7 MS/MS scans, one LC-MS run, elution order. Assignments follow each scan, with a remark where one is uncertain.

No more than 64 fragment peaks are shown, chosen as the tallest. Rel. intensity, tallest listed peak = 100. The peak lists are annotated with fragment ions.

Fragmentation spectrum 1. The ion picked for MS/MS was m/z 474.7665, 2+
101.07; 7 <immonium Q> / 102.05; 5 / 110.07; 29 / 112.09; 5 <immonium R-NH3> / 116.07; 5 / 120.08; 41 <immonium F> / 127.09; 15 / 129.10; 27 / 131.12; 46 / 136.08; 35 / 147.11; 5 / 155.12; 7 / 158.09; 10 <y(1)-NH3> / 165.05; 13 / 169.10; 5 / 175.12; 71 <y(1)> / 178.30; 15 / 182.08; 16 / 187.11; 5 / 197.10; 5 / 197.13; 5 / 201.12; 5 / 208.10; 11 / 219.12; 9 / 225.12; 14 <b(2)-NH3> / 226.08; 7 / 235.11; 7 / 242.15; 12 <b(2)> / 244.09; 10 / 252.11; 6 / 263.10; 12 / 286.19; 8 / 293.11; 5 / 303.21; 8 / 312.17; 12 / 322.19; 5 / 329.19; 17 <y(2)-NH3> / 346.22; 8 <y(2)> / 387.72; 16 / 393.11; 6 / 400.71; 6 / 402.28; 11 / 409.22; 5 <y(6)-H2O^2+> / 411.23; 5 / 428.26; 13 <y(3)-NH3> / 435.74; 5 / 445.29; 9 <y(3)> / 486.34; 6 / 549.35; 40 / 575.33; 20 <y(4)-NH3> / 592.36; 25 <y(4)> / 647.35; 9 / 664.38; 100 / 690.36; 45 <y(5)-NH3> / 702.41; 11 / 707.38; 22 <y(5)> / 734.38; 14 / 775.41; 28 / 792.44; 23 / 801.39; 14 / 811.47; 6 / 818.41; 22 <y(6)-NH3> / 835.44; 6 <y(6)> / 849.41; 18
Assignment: LQDFVK[+43.0058]R (confidence 80%) or another sequence or form (confidence 20%)
Measured neutral mass: 947.518 Da

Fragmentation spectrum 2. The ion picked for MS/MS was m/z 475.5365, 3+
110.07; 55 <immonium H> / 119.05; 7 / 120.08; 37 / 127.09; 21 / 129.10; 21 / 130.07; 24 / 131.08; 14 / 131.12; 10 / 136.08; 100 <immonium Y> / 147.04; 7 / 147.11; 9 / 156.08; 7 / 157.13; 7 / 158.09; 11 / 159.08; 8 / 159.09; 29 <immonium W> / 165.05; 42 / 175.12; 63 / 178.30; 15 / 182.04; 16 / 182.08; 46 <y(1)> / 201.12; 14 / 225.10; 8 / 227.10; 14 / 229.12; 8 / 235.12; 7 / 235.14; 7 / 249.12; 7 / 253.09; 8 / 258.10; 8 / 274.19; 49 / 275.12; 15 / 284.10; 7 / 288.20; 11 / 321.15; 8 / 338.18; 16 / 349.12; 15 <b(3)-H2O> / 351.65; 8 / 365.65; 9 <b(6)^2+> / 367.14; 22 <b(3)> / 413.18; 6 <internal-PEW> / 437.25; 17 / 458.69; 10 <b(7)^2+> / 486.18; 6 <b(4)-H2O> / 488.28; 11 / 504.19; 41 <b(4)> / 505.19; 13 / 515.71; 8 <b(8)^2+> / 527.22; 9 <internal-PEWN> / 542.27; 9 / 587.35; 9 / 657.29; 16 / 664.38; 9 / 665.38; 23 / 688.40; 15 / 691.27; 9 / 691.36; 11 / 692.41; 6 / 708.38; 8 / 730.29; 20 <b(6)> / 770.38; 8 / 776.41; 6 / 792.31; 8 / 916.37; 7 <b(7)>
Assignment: NDHHPEWNNVY (confidence 99%)
Precursor error: -2.0 ppm
Bonds covered: 6 of 10
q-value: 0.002
Measured neutral mass: 1423.588 Da

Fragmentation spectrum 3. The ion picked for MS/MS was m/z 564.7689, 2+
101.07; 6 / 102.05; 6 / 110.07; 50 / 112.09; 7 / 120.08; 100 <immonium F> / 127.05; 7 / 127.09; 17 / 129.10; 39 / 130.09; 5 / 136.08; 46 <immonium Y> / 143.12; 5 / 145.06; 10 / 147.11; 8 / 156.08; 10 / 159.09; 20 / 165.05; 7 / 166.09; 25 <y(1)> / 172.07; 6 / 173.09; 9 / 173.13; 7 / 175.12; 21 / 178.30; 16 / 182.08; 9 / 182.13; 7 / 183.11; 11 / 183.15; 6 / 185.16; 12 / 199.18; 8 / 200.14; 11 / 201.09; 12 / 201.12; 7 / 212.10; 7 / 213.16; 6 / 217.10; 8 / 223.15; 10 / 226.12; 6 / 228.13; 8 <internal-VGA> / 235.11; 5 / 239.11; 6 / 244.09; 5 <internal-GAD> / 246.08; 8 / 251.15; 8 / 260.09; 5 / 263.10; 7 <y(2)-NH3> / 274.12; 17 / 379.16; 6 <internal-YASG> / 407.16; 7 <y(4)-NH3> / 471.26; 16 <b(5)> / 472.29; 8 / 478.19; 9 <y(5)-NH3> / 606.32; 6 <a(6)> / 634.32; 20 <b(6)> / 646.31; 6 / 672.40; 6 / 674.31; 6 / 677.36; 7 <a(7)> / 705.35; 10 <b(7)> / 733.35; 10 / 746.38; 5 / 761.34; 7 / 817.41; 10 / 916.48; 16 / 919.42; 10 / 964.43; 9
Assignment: KVGADYASGNF (confidence 80%) or another sequence or form (confidence 20%)
Measured neutral mass: 1127.523 Da

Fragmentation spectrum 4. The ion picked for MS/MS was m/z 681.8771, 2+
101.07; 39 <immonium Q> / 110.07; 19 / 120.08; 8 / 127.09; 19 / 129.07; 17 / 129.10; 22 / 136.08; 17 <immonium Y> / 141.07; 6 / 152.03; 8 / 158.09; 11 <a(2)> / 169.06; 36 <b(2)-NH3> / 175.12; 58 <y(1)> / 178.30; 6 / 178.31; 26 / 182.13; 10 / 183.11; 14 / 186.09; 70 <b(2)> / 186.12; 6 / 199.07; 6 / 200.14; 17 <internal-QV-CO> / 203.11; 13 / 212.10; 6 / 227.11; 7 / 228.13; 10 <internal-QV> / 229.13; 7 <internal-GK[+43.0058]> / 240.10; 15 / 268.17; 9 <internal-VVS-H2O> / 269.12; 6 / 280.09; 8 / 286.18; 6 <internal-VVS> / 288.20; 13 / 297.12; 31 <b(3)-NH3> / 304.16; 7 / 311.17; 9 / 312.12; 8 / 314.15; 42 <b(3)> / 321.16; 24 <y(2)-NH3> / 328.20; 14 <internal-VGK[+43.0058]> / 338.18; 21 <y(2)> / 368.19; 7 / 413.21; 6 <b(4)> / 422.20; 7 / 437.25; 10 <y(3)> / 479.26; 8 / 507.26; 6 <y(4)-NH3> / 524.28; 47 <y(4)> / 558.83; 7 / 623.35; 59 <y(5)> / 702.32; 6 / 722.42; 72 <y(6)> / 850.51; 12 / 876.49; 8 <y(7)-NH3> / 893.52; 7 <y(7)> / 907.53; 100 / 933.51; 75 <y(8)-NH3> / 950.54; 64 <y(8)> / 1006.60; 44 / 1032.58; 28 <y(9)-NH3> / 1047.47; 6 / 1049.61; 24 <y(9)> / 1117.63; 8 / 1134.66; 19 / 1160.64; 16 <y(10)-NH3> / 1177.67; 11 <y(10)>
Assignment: GQQVGK[+43.0058]VVSVYR (confidence 90%)
Precursor error: -1.4 ppm
Bonds covered: 10 of 11
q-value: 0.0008
Measured neutral mass: 1361.740 Da

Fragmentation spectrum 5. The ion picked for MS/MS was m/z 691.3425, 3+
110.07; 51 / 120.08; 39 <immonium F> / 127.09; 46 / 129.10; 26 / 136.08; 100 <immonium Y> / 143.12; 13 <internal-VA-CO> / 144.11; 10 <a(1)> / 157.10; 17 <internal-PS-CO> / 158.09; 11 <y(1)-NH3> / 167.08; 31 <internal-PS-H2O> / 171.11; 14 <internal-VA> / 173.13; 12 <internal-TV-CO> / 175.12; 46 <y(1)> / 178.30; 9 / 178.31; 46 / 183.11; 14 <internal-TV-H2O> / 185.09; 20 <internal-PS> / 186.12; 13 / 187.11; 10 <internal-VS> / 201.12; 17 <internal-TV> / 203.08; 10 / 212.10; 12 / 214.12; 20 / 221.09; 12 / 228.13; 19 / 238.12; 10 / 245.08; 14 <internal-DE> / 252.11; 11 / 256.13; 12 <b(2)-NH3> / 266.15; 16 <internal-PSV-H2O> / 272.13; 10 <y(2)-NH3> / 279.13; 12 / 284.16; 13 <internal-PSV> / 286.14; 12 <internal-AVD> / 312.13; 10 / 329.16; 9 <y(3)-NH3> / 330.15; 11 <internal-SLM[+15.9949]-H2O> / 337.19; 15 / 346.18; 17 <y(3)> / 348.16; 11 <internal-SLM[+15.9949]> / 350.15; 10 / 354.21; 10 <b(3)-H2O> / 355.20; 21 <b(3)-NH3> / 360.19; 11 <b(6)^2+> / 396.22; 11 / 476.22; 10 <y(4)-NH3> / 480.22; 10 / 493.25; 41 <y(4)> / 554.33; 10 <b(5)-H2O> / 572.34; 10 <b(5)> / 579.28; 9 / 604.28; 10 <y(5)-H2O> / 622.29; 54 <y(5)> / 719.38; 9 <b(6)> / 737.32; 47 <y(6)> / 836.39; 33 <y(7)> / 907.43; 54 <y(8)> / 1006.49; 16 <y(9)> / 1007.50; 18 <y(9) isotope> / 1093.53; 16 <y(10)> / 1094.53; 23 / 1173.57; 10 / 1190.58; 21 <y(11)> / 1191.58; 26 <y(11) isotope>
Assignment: [+43.0058]-KTVSLM[+15.9949]YPSVAVDEFGNR (confidence 75%) or K[+43.0058]TVSLM[+15.9949]YPSVAVDEFGNR (confidence 10%)
The peaks do not settle the modification site.
Measured neutral mass: 2071.006 Da

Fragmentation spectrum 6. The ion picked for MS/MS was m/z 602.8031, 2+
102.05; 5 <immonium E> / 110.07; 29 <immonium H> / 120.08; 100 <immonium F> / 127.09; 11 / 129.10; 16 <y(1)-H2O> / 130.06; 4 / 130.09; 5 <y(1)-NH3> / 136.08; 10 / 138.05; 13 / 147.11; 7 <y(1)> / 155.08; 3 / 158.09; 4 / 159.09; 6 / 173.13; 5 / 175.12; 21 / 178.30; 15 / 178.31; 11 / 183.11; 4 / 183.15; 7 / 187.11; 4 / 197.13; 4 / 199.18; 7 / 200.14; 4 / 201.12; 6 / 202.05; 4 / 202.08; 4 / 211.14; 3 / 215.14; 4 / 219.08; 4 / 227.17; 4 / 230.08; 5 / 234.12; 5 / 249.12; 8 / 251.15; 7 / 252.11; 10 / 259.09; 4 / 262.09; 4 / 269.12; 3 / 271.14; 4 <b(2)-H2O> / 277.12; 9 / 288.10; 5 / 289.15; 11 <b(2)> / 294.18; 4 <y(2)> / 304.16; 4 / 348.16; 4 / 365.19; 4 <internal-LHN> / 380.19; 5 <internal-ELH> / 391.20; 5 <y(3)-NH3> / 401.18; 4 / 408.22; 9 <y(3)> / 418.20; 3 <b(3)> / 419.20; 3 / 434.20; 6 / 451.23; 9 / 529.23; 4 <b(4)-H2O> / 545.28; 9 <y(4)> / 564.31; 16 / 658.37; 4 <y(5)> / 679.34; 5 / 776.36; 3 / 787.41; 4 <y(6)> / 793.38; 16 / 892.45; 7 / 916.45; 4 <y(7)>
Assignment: [+27.9949]-IFEELHNFK (confidence 85%) or another sequence or form (confidence 15%)
Precursor error: -0.6 ppm
Bonds covered: 7 of 8
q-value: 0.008
Measured neutral mass: 1203.592 Da

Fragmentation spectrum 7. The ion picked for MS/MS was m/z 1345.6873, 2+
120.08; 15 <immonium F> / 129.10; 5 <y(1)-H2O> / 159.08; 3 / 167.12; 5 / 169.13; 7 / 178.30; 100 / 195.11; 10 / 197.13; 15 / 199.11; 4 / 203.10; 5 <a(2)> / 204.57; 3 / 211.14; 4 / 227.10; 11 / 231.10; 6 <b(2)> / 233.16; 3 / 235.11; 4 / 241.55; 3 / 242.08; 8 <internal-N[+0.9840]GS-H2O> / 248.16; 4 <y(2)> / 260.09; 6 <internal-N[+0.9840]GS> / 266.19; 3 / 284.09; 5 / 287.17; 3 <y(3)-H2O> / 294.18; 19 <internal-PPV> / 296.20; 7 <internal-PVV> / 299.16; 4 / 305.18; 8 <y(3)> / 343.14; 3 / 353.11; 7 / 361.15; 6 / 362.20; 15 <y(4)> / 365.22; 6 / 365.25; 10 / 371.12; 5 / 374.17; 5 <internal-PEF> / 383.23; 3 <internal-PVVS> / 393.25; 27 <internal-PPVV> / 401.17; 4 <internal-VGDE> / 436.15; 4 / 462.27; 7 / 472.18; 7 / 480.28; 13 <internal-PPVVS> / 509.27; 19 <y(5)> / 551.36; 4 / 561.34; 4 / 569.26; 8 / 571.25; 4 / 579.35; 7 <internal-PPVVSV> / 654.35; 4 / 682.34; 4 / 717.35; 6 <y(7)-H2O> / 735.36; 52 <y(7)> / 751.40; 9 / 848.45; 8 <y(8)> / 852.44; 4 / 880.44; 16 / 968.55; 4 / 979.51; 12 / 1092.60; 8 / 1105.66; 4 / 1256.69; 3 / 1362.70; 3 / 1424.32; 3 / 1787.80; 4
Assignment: TEN[+0.9840]GSFIPPVVSVGDEVLLPEFGGTK at M+1 (confidence 85%) or another sequence or form (confidence 15%)
Bonds covered: 7 of 25
Measured neutral mass: 2689.360 Da (M+1 peak)

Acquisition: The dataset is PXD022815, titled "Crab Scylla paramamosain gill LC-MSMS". Sample source (organism): Scylla paramamosain. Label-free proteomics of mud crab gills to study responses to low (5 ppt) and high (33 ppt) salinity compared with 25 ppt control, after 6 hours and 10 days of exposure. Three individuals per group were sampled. The proteins had been digested by trypsin. Recorded with HCD fragmentation (instrument: Orbitrap Fusion Lumos).